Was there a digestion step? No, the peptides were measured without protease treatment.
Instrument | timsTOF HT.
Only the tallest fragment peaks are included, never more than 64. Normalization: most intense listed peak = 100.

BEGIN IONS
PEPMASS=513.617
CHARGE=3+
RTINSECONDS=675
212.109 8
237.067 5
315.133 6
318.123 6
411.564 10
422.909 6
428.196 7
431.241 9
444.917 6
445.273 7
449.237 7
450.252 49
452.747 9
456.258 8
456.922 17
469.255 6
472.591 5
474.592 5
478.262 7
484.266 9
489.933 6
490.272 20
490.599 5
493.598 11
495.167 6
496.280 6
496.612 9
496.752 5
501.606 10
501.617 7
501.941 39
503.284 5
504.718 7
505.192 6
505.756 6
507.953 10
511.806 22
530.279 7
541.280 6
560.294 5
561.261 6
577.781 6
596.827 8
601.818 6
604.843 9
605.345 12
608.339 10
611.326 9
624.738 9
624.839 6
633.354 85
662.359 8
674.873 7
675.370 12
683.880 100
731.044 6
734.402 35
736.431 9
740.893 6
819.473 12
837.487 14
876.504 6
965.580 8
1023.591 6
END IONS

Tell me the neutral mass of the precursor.
1537.829 Da, which is the difference m/z − 1.00728 multiplied by 3.

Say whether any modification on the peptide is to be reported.
The answer is no.

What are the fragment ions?
  445.273 y4
  456.258 y12³⁺
  503.284 y9-NH3²⁺
  511.806 y9²⁺
  604.843 y10²⁺
  605.345 y10²⁺+i
  608.339 y5
  624.839 y11-NH3²⁺
  633.354 y11²⁺
  674.873 y12-H2O²⁺
  675.370 y12-NH3²⁺
  683.880 y12²⁺
  734.402 y13²⁺
  736.431 y6
  819.473 y7-H2O
  837.487 y7
  965.580 y8

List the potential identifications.
* ATTGWGKTKYNALK (confidence 0.99)